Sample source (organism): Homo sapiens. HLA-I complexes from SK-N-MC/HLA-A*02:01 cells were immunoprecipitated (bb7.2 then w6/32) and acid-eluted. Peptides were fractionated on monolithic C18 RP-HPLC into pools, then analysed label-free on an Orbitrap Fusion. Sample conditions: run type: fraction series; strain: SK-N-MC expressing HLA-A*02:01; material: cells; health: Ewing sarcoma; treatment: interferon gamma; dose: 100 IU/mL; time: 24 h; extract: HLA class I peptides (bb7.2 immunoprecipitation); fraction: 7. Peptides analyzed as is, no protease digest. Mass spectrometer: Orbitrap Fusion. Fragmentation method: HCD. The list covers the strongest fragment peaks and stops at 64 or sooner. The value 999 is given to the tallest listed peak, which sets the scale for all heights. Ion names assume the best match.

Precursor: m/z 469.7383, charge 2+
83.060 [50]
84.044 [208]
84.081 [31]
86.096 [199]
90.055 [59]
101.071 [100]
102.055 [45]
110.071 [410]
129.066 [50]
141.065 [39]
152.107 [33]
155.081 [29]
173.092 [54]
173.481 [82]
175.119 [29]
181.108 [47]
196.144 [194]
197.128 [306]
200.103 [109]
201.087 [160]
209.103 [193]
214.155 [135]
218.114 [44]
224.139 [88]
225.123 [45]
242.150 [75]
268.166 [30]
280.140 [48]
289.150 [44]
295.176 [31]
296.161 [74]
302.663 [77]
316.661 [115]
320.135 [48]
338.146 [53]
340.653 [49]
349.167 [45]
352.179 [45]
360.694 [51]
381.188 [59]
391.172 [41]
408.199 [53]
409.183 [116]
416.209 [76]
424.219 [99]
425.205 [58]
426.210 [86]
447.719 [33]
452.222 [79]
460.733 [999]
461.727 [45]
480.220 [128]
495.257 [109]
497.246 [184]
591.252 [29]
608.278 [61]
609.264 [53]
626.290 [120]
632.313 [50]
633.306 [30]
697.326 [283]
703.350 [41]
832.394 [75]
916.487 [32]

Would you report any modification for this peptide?
Nope.

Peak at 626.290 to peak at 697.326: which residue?
Here the gap is 71.036, a match for alanine (A) with its residue mass of 71.037.

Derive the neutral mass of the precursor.
M = (m/z − 1.00728) × 2 = 937.462 Da.

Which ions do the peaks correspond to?
90.055 = y1 +A, 218.114 = y2 +Q, 289.150 = y3 +A, 426.210 = y4 +H, 497.246 = y5 +A, 626.290 = y6 +E, 697.326 = y7 +A, 349.167 = y7²⁺, 242.150 = b2 +QL, 200.103 = y2-H2O, 201.087 = y2-NH3, 408.199 = y4-H2O, 409.183 = y4-NH3, 480.220 = y5-NH3, 608.278 = y6-H2O, 609.264 = y6-NH3, 340.653 = y7-NH3²⁺, 224.139 = b2-H2O, 225.123 = b2-NH3, 295.176 = b3-H2O, 296.161 = b3-NH3, 424.219 = b4-H2O, 425.205 = b4-NH3, 495.257 = b5-H2O, 632.313 = b6-H2O, 316.661 = b6-H2O²⁺, 703.350 = b7-H2O, 352.179 = b7-H2O²⁺, 832.394 = b8-NH3, 416.209 = b8-H2O²⁺, 101.071 = a1, 214.155 = a2, 460.733 = precursor-H2O²⁺, 181.108 = int(AH-CO), 209.103 = int(AH), 280.140 = int(AHA), 320.135 = int(EAH-H2O), 338.146 = int(EAH), 84.044 = imm. E-H2O, 86.096 = imm. L/I, 102.055 = imm. E, 110.071 = imm. H

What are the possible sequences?
1. QLAEAHAQA (confidence 99%)

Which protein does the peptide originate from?
Plectin (PLEC, Q15149), residues 1511 to 1519.